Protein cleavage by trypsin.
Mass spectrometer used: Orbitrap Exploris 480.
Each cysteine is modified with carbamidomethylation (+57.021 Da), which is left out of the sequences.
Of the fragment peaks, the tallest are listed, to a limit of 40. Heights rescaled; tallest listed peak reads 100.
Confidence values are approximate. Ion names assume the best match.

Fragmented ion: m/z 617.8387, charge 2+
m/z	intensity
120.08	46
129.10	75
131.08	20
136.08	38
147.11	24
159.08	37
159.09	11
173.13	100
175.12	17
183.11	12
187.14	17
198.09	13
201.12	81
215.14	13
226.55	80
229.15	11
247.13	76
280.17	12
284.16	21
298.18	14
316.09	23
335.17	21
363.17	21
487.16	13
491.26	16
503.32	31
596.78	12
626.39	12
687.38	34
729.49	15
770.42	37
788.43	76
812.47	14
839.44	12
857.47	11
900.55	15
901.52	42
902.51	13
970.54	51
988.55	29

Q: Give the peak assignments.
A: {"imm(F)": 120.08, "a2": 131.08, "b2": 159.08, "int. VT-CO": 173.13, "int. VT-H2O": 183.11, "int. TI-CO": 187.14, "b3-H2O": 198.09, "int. VT": 201.12, "int. TI": 215.14, "y2": 247.13, "int. PVT-H2O": 280.17, "int. PVT": 298.18, "a4": 335.17, "b4": 363.17, "b5": 491.26, "b7": 687.38, "b8-H2O": 770.42, "b8": 788.43, "b9": 901.52, "b10-H2O": 970.54, "b10": 988.55}

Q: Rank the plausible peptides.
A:
- ASGFKPVTISLD | 99%